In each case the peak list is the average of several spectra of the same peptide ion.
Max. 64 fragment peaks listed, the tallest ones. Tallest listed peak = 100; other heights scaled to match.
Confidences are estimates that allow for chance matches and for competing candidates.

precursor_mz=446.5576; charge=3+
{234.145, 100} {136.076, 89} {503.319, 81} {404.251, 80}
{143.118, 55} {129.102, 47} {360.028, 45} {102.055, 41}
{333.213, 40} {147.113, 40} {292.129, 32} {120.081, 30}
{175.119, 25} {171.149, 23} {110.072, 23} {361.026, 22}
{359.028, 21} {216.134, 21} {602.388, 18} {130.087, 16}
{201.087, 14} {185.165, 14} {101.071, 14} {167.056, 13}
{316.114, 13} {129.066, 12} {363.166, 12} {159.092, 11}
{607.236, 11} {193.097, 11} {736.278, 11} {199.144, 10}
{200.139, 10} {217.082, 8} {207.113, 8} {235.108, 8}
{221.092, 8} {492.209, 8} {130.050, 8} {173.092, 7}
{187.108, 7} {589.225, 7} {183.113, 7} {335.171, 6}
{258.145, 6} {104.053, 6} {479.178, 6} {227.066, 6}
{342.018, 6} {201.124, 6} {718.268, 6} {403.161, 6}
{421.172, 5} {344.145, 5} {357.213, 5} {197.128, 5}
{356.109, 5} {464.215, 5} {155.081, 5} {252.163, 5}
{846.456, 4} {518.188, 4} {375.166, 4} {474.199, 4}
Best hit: AGYAEDEVVAVSK
How sure: near certain, 99%
Elemental formula: C58H92N14O22 | Monoisotopic mass: 1336.6511 Da | Protein match: Autonomous glycyl radical cofactor (grcA, P68066) | Residues: 36-48
Assignments:
147.113  y1 +K
234.145  y2 +S
333.213  y3 +V
404.251  y4 +A
503.319  y5 +V
252.163  y5++
602.388  y6 +V
846.456  y8 +DE
129.066  b2 +AG
292.129  b3 +Y
363.166  b4 +A
492.209  b5 +E
607.236  b6 +D
736.278  b7 +E
129.102  y1-H2O
130.087  y1-NH3
216.134  y2-H2O
357.213  y7-H2O++
474.199  b5-H2O
589.225  b6-H2O
718.268  b7-H2O
101.071  a2
335.171  a4
464.215  a5
171.149  int VV-CO
173.092  int AE-CO
187.108  int VS
193.097  int GY-CO
199.144  int VV
201.087  int AE
207.113  int YA-CO
221.092  int GY
235.108  int YA
258.145  int AVS
316.114  int AED
344.145  int DEV
421.172  int GYAE
479.178  int YAED
102.055  imm. E
136.076  imm. Y

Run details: Taxonomy: Escherichia coli. Fragmentation by HCD.